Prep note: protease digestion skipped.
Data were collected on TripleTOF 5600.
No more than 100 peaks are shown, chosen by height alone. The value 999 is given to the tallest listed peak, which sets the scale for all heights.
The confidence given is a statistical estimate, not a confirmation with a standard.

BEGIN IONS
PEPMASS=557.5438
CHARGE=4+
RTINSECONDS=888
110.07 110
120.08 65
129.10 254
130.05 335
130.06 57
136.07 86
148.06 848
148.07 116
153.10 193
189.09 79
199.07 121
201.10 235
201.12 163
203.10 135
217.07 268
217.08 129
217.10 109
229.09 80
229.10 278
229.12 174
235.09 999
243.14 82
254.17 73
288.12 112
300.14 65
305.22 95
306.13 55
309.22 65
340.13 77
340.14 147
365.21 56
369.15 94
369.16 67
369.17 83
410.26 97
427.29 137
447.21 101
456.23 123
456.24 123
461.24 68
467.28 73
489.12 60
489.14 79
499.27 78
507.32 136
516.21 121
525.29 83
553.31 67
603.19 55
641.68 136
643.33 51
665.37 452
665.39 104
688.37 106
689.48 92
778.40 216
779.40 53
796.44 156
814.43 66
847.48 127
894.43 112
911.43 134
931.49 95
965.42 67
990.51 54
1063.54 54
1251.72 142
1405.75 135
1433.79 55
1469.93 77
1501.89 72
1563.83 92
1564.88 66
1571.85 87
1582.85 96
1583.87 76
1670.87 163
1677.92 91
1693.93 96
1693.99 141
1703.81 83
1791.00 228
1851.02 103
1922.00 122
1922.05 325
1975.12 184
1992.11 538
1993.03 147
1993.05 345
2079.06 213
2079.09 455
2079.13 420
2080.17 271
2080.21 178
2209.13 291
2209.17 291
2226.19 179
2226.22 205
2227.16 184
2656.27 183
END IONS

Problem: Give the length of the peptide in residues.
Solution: Its length is 19 residues.

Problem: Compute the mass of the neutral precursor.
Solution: Neutral mass = 4 × (m/z − 1.00728) = 2226.146 Da.

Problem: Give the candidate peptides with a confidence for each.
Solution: RPRDRDDIVKTVIEPMASE (prob. 99%)

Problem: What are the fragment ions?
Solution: y2 = 235.09, y1 = 148.06, b17 = 1993.05, y1-H2O = 130.05, b16 = 1922.05, b18 = 2080.17, b15 = 1791.00, b6-H2O = 778.40, b17-H2O = 1975.12, p = 2227.16, b6 = 796.44, b10 = 1251.72, b7 = 911.43, y2-H2O = 217.08, b14++ = 847.48, b7++ = 456.23, y5-H2O = 516.21, b7-NH3 = 894.43, y3-H2O = 288.12, b7-H2O++ = 447.21, b3 = 410.26, b14 = 1693.93, b4 = 525.29, b2 = 254.17, b9-H2O++ = 553.31, b13 = 1564.88, PMA internal = 300.14, y3 = 306.13, b12-H2O = 1433.79, b6-H2O M+1 = 779.40